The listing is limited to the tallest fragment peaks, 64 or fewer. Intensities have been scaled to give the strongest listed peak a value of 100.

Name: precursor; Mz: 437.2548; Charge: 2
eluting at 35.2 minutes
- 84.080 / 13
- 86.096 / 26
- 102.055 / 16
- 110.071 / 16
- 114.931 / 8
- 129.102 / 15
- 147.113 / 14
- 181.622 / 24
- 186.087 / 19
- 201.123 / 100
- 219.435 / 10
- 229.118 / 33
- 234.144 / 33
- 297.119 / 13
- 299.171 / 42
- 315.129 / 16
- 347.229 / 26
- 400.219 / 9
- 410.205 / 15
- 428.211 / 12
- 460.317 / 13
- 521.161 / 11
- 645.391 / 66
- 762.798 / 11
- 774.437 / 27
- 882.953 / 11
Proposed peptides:
- VEANLLSK, 0.99
Modifications: none | Calculated mass: 872.4967 Da | Backbone bonds with an ion: 6 of 7 | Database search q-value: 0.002 | Residues the ladder does not order: A3-N4
Fragment ions: y1 147.113 | y2 234.144 | y3 347.229 | y4 460.317 | y6 645.391 | y7 774.437 | b2 229.118 | y1-H2O 129.102 | a2 201.123 | internal AN 186.087 | internal EAN-H2O 297.119 | internal ANL 299.171 | internal EAN 315.129 | internal EANL 428.211 | imm K-NH3 84.080 | imm L/I 86.096 | imm E 102.055

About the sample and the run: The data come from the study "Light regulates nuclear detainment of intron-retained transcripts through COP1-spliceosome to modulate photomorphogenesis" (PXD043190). The analysed material came from Arabidopsis thaliana. Conditions of this sample: genotype: DCS1 overexpression (YFP tag); treatment: immunoprecipitation bait DCS1 (YFP tag). Enzyme used for proteolysis: trypsin. Measured on Orbitrap Fusion (HCD).